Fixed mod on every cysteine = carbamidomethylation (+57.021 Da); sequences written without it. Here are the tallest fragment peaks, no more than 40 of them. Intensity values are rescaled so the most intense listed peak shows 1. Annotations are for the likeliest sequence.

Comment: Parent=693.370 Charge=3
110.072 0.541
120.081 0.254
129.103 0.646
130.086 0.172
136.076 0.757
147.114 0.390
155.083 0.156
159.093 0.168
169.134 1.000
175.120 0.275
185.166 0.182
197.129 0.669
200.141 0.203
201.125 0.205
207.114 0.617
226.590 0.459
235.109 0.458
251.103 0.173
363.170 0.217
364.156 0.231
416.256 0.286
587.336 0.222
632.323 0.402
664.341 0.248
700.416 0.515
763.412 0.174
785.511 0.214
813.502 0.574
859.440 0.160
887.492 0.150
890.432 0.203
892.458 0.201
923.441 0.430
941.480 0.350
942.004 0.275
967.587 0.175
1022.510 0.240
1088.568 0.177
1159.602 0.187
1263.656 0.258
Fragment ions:
a2	169.13
b2	197.13
y1-H2O	129.10
H immonium	110.07
y1	147.11
y18++	941.48
y8	890.43
y11	1159.60
y10	1088.57
y1-NH3	130.09
Peptide call: PVVTNATVHAVVESQGLNDK
Confidence: 85%
Mods: none; Molecular formula: C89H148N26O31; Cleavages seen: 5 of 19; Precursor neutral mass: 2077.088 Da; Stretches of unproven order: P1-V2, V3-H9, E13-D19

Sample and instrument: Sample source (organism): Arabidopsis thaliana. The study asks how state transitions affect thylakoid protein turnover in Arabidopsis. In vivo 15N labelling was used to measure turnover rates in wild type Col-0 and in stn7-1 and tap38-1 knockout mutants, which are locked in State I and State II respectively. Only two wild-type runs, at labelling time points T0 and T1, are present here. Digestion of the proteins employed trypsin. The spectra come from Orbitrap Exploris 240, and fragmentation was by HCD.